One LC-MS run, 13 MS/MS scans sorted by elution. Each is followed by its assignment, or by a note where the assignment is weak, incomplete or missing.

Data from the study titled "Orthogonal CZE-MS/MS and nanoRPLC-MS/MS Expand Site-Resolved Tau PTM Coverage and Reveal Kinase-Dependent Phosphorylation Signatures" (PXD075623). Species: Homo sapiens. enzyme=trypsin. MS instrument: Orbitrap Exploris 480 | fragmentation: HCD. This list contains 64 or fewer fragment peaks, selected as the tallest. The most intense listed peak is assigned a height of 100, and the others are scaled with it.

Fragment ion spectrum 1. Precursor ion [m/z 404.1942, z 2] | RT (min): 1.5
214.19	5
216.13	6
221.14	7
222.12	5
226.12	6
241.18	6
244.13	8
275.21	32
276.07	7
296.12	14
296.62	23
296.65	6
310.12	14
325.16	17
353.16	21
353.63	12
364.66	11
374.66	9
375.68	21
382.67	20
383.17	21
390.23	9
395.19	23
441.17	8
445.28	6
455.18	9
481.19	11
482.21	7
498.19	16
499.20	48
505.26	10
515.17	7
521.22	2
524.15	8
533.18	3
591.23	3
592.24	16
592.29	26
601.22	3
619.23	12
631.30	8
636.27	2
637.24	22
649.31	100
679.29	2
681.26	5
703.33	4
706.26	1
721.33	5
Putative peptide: GTGSDDKK 0.99
Modified residues: none | Chemical formula: C31H54N10O15 | Calculated mass: 806.3770 Da | Matched intensity: 42% | Protein's organism: Homo sapiens
Annotated peaks:
m/z 244.13: y4-H2O²⁺
m/z 275.21: y2
m/z 296.65: y5²⁺
m/z 325.16: y6²⁺
m/z 375.68: y7²⁺
m/z 390.23: y3
m/z 395.19: precursor-H2O²⁺
m/z 505.26: y4
m/z 515.17: b6-H2O
m/z 533.18: b6
m/z 592.29: y5
m/z 631.30: y6-H2O
m/z 649.31: y6

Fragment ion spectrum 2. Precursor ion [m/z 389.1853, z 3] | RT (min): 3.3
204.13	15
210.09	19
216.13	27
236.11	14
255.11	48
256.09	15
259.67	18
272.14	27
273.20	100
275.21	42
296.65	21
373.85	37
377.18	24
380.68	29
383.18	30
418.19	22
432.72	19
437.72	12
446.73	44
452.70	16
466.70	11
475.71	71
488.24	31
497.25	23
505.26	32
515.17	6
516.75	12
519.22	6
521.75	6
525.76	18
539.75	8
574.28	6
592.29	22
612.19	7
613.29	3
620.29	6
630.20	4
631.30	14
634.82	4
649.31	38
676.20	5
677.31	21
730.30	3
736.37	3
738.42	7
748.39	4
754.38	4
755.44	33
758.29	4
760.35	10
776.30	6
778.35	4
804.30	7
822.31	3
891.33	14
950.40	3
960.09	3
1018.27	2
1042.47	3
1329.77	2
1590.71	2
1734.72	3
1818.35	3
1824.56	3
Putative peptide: SKDGT[Formyl]GSDDKK 0.90
Modified residues: formylation on T5 | Chemical formula: C45H76N14O22 | Calculated mass: 1164.5259 Da | Matched intensity: 42% | Protein's organism: Homo sapiens
Annotated peaks:
m/z 216.13: b2
m/z 275.21: y2
m/z 296.65: y5²⁺
m/z 380.68: y7-H2O²⁺
m/z 383.18: precursor-H2O³⁺
m/z 418.19: y8²⁺
m/z 466.70: y9-H2O²⁺
m/z 475.71: y9²⁺
m/z 488.24: y4-NH3
m/z 505.26: y4
m/z 539.75: y10²⁺
m/z 574.28: y5-H2O
m/z 592.29: y5
m/z 631.30: y6-H2O
m/z 649.31: y6
m/z 758.29: b8-H2O
m/z 760.35: y7-H2O
m/z 776.30: b8
m/z 778.35: y7
m/z 891.33: b9
m/z 950.40: y9

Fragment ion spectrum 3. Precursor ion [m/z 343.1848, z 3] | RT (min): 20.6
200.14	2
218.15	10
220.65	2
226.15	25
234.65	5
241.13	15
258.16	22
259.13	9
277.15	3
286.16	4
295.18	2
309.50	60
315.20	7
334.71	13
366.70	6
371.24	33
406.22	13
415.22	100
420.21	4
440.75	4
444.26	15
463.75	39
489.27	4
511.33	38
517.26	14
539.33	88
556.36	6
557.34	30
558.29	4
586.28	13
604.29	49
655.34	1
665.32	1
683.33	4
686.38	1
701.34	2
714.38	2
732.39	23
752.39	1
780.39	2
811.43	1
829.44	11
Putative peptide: TPPKSPS[Formyl]SAK 0.45; or TPPKSPSS[Formyl]AK 0.40
The peaks do not settle the modification site.
Protein's organism: Homo sapiens
Annotated peaks, assuming the first:
m/z 200.14: y2-H2O
m/z 218.15: y2
m/z 226.15: PK internal
m/z 259.13: y5²⁺
m/z 277.15: y8³⁺
m/z 309.50: y9³⁺
m/z 366.70: y7²⁺
m/z 406.22: y8-H2O²⁺
m/z 415.22: y8²⁺
m/z 420.21: y4
m/z 463.75: y9²⁺
m/z 517.26: y5
m/z 586.28: y6-H2O
m/z 604.29: y6
m/z 714.38: y7-H2O
m/z 732.39: y7
m/z 811.43: y8-H2O
m/z 829.44: y8

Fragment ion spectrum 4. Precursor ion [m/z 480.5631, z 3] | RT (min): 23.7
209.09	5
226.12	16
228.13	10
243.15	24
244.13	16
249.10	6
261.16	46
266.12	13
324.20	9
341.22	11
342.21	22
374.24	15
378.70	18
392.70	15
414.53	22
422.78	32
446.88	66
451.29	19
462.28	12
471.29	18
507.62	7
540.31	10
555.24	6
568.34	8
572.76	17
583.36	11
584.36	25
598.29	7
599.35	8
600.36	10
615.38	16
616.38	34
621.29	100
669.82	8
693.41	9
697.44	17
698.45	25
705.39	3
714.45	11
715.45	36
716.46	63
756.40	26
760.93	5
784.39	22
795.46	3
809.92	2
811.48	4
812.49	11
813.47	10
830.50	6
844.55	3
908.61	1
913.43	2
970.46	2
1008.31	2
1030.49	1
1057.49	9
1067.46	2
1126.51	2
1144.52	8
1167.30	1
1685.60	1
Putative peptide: TPPSSGEPPKS[Formyl]GDR 0.80; or TPPSS[Formyl]GEPPKSGDR 0.05; or none of these 0.15
The peaks do not settle the modification site.
Protein's organism: Homo sapiens
Annotated peaks, assuming the first:
m/z 392.70: y7²⁺
m/z 414.53: y12³⁺
m/z 446.88: y13³⁺
m/z 572.76: y11²⁺
m/z 621.29: y12²⁺
m/z 669.82: y13²⁺
m/z 784.39: y7
m/z 913.43: y8
m/z 970.46: y9
m/z 1057.49: y10
m/z 1126.51: y11-H2O
m/z 1144.52: y11

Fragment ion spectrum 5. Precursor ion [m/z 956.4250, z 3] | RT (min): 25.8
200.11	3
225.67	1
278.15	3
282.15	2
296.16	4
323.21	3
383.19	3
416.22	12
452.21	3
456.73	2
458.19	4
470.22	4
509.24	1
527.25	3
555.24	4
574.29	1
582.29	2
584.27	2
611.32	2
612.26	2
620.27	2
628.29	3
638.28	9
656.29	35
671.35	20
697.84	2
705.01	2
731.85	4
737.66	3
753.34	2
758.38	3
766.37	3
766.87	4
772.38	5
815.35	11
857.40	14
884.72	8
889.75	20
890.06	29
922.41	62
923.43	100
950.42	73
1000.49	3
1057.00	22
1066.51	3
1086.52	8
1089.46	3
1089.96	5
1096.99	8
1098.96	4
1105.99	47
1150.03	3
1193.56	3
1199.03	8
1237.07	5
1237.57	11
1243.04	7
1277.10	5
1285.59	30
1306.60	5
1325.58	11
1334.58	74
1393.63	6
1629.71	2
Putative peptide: TPPSSGEPPKSGDRS[Phospho]GYSSPGSPGTPGSR selected as M+1 0.98
Modified residues: phosphorylation on S15 | Chemical formula: C115H181N36O48P | Calculated mass: 2865.2567 Da | Matched intensity: 87% | Protein's organism: Homo sapiens
Annotated peaks:
m/z 278.15: b3-H2O
m/z 282.15: PPS internal
m/z 296.16: b3
m/z 323.21: PPK internal
m/z 383.19: b4
m/z 416.22: y4
m/z 452.21: b5-H2O
m/z 456.73: y10²⁺
m/z 458.19: PSSGE internal
m/z 470.22: b5
m/z 509.24: b6-H2O
m/z 527.25: b6
m/z 555.24: PPSSGE internal
m/z 574.29: y6
m/z 582.29: PPKSGD internal
m/z 628.29: a7
m/z 638.28: b7-H2O
m/z 656.29: b7
m/z 671.35: y7
m/z 731.85: b15-H3PO4²⁺
m/z 753.34: b8
m/z 758.38: y8
m/z 766.37: y16-H3PO4²⁺
m/z 766.87: y16-H3PO4²⁺ M+1
m/z 815.35: y16²⁺
m/z 890.06: y27³⁺
m/z 922.41: y28³⁺
m/z 923.43: precursor-H3PO4³⁺
m/z 950.42: precursor-NH3³⁺
m/z 1057.00: y22-H3PO4²⁺
m/z 1086.52: y12
m/z 1089.46: b22-H2O²⁺
m/z 1089.96: b22-NH3²⁺
m/z 1096.99: y22-H2O²⁺
m/z 1105.99: y22²⁺
m/z 1150.03: y24-H3PO4²⁺
m/z 1193.56: y25-H3PO4²⁺
m/z 1199.03: y24²⁺
m/z 1237.07: y26-H3PO4²⁺
m/z 1237.57: b13
m/z 1285.59: y27-H3PO4²⁺
m/z 1306.60: y14
m/z 1325.58: y27-H2O²⁺
m/z 1334.58: y27²⁺
m/z 1629.71: y16

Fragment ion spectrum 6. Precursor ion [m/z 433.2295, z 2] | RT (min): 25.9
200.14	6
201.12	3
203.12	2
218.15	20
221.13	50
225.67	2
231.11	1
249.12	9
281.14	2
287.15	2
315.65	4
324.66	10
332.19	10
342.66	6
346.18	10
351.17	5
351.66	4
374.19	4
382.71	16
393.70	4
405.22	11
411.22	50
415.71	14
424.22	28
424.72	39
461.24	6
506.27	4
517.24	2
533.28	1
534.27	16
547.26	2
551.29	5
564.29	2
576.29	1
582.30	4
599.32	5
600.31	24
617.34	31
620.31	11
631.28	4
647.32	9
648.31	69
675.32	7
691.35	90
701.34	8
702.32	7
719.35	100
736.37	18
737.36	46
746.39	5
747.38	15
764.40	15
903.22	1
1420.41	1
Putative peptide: TFRENAK 0.99
Modified residues: none | Chemical formula: C37H60N12O12 | Calculated mass: 864.4454 Da | Matched intensity: 77% | Protein's organism: Homo sapiens
Annotated peaks:
m/z 200.14: y2-H2O
m/z 201.12: y2-NH3
m/z 218.15: y2
m/z 221.13: a2
m/z 231.11: b2-H2O
m/z 249.12: b2
m/z 315.65: b5-H2O²⁺
m/z 324.66: b5²⁺
m/z 332.19: y3
m/z 351.17: b6-H2O²⁺
m/z 351.66: b6-NH3²⁺
m/z 374.19: y6-NH3²⁺
m/z 382.71: y6²⁺
m/z 405.22: b3
m/z 424.22: precursor-H2O²⁺
m/z 424.72: precursor-NH3²⁺
m/z 461.24: y4
m/z 506.27: a4
m/z 517.24: b4-NH3
m/z 534.27: b4
m/z 547.26: FREN internal
m/z 599.32: y5-H2O
m/z 600.31: y5-NH3
m/z 617.34: y5
m/z 620.31: a5
m/z 631.28: b5-NH3
m/z 648.31: b5
m/z 691.35: a6
m/z 701.34: b6-H2O
m/z 702.32: b6-NH3
m/z 719.35: b6
m/z 746.39: y6-H2O
m/z 747.38: y6-NH3
m/z 764.40: y6

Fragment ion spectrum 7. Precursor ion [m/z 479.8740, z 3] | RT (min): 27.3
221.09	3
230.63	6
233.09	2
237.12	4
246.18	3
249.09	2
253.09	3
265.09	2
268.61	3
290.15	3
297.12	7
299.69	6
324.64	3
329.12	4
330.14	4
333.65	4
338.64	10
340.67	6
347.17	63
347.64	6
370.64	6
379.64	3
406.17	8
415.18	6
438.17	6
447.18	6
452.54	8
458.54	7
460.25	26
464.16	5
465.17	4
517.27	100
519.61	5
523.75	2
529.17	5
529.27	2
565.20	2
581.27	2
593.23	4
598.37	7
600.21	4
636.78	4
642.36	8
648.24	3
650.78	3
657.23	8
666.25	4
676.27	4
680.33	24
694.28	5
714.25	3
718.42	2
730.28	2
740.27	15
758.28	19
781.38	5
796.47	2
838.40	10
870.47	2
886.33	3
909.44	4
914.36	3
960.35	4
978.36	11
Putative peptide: M[Oxidation]EDHAGTYGLGDR 0.99
Modified residues: oxidation on M1 | Chemical formula: C58H88N18O23S | Calculated mass: 1436.5990 Da | Matched intensity: 73% | Protein's organism: Homo sapiens
Annotated peaks:
m/z 221.09: YG internal
m/z 230.63: y4²⁺
m/z 249.09: a2
m/z 253.09: DH internal
m/z 265.09: b4²⁺
m/z 290.15: y2
m/z 329.12: b6²⁺
m/z 330.14: y3-NH3
m/z 340.67: y6²⁺
m/z 347.17: y3
m/z 370.64: b7-H2O²⁺
m/z 379.64: b7²⁺
m/z 458.54: precursor-CH4SO³⁺
m/z 460.25: y4
m/z 465.17: b4-CH4SO
m/z 517.27: y5
m/z 523.75: y10²⁺
m/z 529.17: b4
m/z 581.27: y11²⁺
m/z 593.23: b6-CH4SO
m/z 600.21: b5
m/z 636.78: y12-H2O²⁺
m/z 657.23: b6
m/z 680.33: y6
m/z 694.28: b7-CH4SO
m/z 730.28: a7
m/z 740.27: b7-H2O
m/z 758.28: b7
m/z 781.38: y7
m/z 838.40: y8
m/z 909.44: y9
m/z 914.36: b9-CH4SO
m/z 960.35: b9-H2O
m/z 978.36: b9

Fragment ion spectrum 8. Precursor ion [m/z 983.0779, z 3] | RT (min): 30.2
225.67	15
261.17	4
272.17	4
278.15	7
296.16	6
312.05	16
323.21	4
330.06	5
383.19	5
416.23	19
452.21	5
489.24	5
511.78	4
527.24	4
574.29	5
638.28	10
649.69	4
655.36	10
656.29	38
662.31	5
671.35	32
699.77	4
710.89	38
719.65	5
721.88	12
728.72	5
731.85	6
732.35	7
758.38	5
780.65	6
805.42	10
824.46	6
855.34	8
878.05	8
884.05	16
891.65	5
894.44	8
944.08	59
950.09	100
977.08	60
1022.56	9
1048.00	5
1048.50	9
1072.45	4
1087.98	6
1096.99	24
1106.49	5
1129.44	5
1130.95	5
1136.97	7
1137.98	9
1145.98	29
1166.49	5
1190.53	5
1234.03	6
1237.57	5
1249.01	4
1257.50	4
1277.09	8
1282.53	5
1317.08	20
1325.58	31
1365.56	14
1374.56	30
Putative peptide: TPPSSGEPPKSGDRS[Phospho]GYSS[Phospho]PGSPGTPGSR selected as M+1 0.40; or TPPSSGEPPKSGDRSGY[Phospho]SS[Phospho]PGSPGTPGSR selected as M+1 0.15; or TPPSSGEPPKSGDRSGYS[Phospho]S[Phospho]PGSPGTPGSR selected as M+1 0.10; or TPPSSGEPPKSGDRS[Phospho]GYS[Phospho]SPGSPGTPGSR selected as M+1 0.10; or none of these 0.25
The peaks do not settle the modification site.
Annotated peaks, assuming the first:
m/z 278.15: b3-H2O
m/z 296.16: b3
m/z 323.21: PPK internal
m/z 383.19: b4
m/z 416.23: y4
m/z 452.21: b5-H2O
m/z 527.24: b6
m/z 574.29: y6
m/z 638.28: b7-H2O
m/z 656.29: b7
m/z 671.35: y7
m/z 731.85: b15-H3PO4²⁺
m/z 732.35: b15-H3PO4²⁺ M+1
m/z 758.38: y8
m/z 855.34: y16²⁺
m/z 894.44: y10-H2O
m/z 950.09: precursor-H3PO4³⁺
m/z 977.08: precursor-NH3³⁺
m/z 1096.99: y22-H3PO4²⁺
m/z 1129.44: b22-H2O²⁺
m/z 1136.97: y22-H2O²⁺
m/z 1137.98: b23-H3PO4²⁺
m/z 1145.98: y22²⁺
m/z 1166.49: y12
m/z 1237.57: b13
m/z 1257.50: b25-NH3²⁺
m/z 1282.53: y25²⁺
m/z 1325.58: y27-H3PO4²⁺
m/z 1365.56: y27-H2O²⁺
m/z 1374.56: y27²⁺

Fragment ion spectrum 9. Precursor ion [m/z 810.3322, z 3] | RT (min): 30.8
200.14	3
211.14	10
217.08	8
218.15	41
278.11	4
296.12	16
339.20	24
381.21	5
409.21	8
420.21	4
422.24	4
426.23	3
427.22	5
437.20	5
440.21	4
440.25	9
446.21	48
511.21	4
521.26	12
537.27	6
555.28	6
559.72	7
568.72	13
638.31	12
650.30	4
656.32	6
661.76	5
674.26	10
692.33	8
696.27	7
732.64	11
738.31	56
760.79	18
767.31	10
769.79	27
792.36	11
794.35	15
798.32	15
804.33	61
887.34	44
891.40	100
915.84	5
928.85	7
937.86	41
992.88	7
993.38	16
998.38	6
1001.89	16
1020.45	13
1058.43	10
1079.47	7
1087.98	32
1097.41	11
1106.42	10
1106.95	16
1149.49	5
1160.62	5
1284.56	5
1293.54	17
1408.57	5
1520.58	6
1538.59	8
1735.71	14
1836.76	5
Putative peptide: ESPLQTPTEDGSEEPGSETSDAK + a calcium ion in place of two protons (+37.947 Da) (site open) 0.90
Protein's organism: Homo sapiens
Annotated peaks:
m/z 200.14: y2-H2O
m/z 211.14: PL internal
m/z 217.08: b2
m/z 218.15: y2
m/z 296.12: b3-H2O
m/z 339.20: PLQ internal
m/z 409.21: b4-H2O
m/z 420.21: y4
m/z 426.23: SPLQ internal
m/z 427.22: b4
m/z 437.20: y9-H2O²⁺
m/z 440.25: PLQT internal
m/z 446.21: y9²⁺
m/z 521.26: y5
m/z 537.27: b5-H2O
m/z 555.28: b5
m/z 638.31: b6-H2O
m/z 650.30: y6
m/z 656.32: b6
m/z 738.31: y21³⁺
m/z 767.31: y22³⁺
m/z 794.35: y8
m/z 804.33: precursor-H2O³⁺
m/z 887.34: y17²⁺
m/z 891.40: y9
m/z 928.85: y18-H2O²⁺
m/z 937.86: y18²⁺
m/z 992.88: y19-H2O²⁺
m/z 993.38: y19-NH3²⁺
m/z 1001.89: y19²⁺
m/z 1020.45: y10
m/z 1058.43: y20²⁺
m/z 1106.95: y21²⁺
m/z 1149.49: y11
m/z 1293.54: y13
m/z 1408.57: y14
m/z 1520.58: b14-H2O
m/z 1538.59: b14

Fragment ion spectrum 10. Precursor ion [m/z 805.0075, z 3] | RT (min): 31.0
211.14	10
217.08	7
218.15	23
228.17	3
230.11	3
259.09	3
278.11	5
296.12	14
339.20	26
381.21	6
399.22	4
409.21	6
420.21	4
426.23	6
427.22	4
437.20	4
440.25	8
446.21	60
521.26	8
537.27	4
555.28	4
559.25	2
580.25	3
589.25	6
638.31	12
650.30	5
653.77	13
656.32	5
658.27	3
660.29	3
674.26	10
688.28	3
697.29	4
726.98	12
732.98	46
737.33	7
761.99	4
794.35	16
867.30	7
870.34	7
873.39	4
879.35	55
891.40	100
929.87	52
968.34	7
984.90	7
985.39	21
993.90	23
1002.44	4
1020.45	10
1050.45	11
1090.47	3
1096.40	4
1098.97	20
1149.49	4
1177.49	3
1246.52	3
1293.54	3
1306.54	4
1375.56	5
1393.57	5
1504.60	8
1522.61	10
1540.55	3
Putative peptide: ESPLQTPTEDGSEEPGSETSDAK + a sodium ion in place of a proton (+21.982 Da) (site open) 0.90
Protein's organism: Homo sapiens
Annotated peaks:
m/z 211.14: PL internal
m/z 217.08: b2
m/z 218.15: y2
m/z 230.11: QT internal
m/z 259.09: EE internal
m/z 296.12: b3-H2O
m/z 339.20: PLQ internal
m/z 399.22: a4
m/z 409.21: b4-H2O
m/z 420.21: y4
m/z 426.23: SPLQ internal
m/z 427.22: b4
m/z 437.20: y9-H2O²⁺
m/z 440.25: PLQT internal
m/z 446.21: y9²⁺
m/z 521.26: y5
m/z 537.27: b5-H2O
m/z 555.28: b5
m/z 638.31: b6-H2O
m/z 650.30: y6
m/z 656.32: b6
m/z 732.98: y21³⁺
m/z 737.33: y7
m/z 761.99: y22³⁺
m/z 794.35: y8
m/z 870.34: y17-H2O²⁺
m/z 873.39: y9-H2O
m/z 879.35: y17²⁺
m/z 891.40: y9
m/z 929.87: y18²⁺
m/z 984.90: y19-H2O²⁺
m/z 985.39: y19-NH3²⁺
m/z 993.90: y19²⁺
m/z 1002.44: y10-H2O
m/z 1020.45: y10
m/z 1050.45: y20²⁺
m/z 1090.47: y21-NH3²⁺
m/z 1098.97: y21²⁺
m/z 1149.49: y11
m/z 1177.49: b11
m/z 1246.52: b12-H2O
m/z 1293.54: y13
m/z 1375.56: b13-H2O
m/z 1393.57: b13
m/z 1504.60: b14-H2O
m/z 1522.61: b14

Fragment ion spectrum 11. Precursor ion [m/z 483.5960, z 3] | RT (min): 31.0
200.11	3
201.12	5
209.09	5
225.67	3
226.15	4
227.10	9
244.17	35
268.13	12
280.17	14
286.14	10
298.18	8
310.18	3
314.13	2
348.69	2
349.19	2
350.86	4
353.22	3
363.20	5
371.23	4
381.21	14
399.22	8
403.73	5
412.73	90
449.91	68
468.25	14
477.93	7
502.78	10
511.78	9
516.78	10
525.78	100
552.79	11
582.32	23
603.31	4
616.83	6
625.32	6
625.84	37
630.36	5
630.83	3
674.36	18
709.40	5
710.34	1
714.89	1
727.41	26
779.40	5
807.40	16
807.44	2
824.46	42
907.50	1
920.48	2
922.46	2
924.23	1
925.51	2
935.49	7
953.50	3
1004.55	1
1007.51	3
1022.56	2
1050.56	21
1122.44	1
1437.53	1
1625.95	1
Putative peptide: TPSLPT[Formyl]PPTREPK 0.90
Modified residues: formylation on T6 | Chemical formula: C64H105N17O21 | Calculated mass: 1447.7671 Da | Matched intensity: 85% | Protein's organism: Homo sapiens
Annotated peaks:
m/z 201.12: SL internal
m/z 209.09: PT[Formyl]-H2O internal
m/z 226.15: y2-H2O
m/z 227.10: PT[Formyl] internal
m/z 244.17: y2
m/z 268.13: b3-H2O
m/z 280.17: PSL-H2O internal
m/z 286.14: b3
m/z 298.18: PSL internal
m/z 371.23: a4
m/z 381.21: b4-H2O
m/z 399.22: b4
m/z 403.73: y7-H2O²⁺
m/z 412.73: y7²⁺
m/z 449.91: y12³⁺
m/z 468.25: y8-H2O²⁺
m/z 516.78: y9-H2O²⁺
m/z 525.78: y9²⁺
m/z 582.32: y10²⁺
m/z 603.31: b11²⁺
m/z 616.83: y11-H2O²⁺
m/z 625.32: b6
m/z 625.84: y11²⁺
m/z 630.36: y5
m/z 674.36: y12²⁺
m/z 709.40: y6-H2O
m/z 727.41: y6
m/z 807.44: y7-NH3
m/z 824.46: y7
m/z 935.49: y8-H2O
m/z 953.50: y8
m/z 1050.56: y9

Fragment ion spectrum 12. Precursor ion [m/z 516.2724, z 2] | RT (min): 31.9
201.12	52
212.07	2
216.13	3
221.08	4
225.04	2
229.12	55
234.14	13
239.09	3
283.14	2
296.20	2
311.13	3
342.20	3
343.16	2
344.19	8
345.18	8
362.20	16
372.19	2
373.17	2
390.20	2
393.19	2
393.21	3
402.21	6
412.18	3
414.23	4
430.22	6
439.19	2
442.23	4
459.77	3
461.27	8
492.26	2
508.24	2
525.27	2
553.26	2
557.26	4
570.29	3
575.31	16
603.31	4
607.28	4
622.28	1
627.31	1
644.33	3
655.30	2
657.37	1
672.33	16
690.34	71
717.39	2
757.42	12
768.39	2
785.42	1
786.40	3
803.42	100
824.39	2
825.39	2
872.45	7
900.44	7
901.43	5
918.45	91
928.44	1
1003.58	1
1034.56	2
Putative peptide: LDLS[Formyl]NVQSK 0.90
Modified residues: formylation on S4 | Chemical formula: C43H74N12O17 | Calculated mass: 1030.5295 Da | Matched intensity: 83% | Protein's organism: Homo sapiens
Annotated peaks:
m/z 201.12: a2
m/z 216.13: y2-H2O
m/z 229.12: b2
m/z 234.14: y2
m/z 342.20: b3
m/z 343.16: LS[Formyl]N internal
m/z 344.19: y3-H2O
m/z 345.18: y3-NH3
m/z 362.20: y3
m/z 393.21: y7-H2O²⁺
m/z 402.21: y7²⁺
m/z 442.23: LS[Formyl]NV internal
m/z 461.27: y4
m/z 553.26: b5-H2O
m/z 575.31: y5
m/z 672.33: y6-H2O
m/z 690.34: y6
m/z 785.42: y7-H2O
m/z 786.40: y7-NH3
m/z 803.42: y7
m/z 900.44: y8-H2O
m/z 901.43: y8-NH3
m/z 918.45: y8

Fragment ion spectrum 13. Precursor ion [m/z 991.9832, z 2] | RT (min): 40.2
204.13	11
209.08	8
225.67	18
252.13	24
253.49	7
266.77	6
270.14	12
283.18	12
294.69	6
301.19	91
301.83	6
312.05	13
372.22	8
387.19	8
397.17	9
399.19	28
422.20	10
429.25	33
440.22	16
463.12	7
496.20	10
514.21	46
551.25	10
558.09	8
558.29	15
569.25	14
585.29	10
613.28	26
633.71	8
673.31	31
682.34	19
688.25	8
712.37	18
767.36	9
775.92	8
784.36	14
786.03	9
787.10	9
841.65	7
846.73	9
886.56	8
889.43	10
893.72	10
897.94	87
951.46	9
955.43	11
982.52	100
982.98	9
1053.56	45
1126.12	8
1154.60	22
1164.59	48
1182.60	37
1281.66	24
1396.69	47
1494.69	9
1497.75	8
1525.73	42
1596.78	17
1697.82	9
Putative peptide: STPTAEDVT[Formyl]APLVDEGAPGK 0.90
Modified residues: formylation on T9 | Chemical formula: C84H135N21O34 | Calculated mass: 1981.9480 Da | Matched intensity: 72% | Protein's organism: Homo sapiens
Annotated peaks:
m/z 204.13: y2
m/z 252.13: PTA-H2O internal
m/z 270.14: PTA internal
m/z 283.18: y3-H2O
m/z 301.19: y3
m/z 372.22: y4
m/z 387.19: b4
m/z 399.19: PTAE internal
m/z 429.25: y5
m/z 440.22: b5-H2O
m/z 514.21: PTAED internal
m/z 558.29: y6
m/z 569.25: b6-H2O
m/z 613.28: PTAEDV internal
m/z 673.31: y7
m/z 889.43: y18-NH3²⁺
m/z 897.94: y18²⁺
m/z 982.52: y10
m/z 982.98: precursor-H2O²⁺
m/z 1053.56: y11
m/z 1164.59: y12-H2O
m/z 1182.60: y12
m/z 1281.66: y13
m/z 1396.69: y14
m/z 1525.73: y15
m/z 1596.78: y16
m/z 1697.82: y17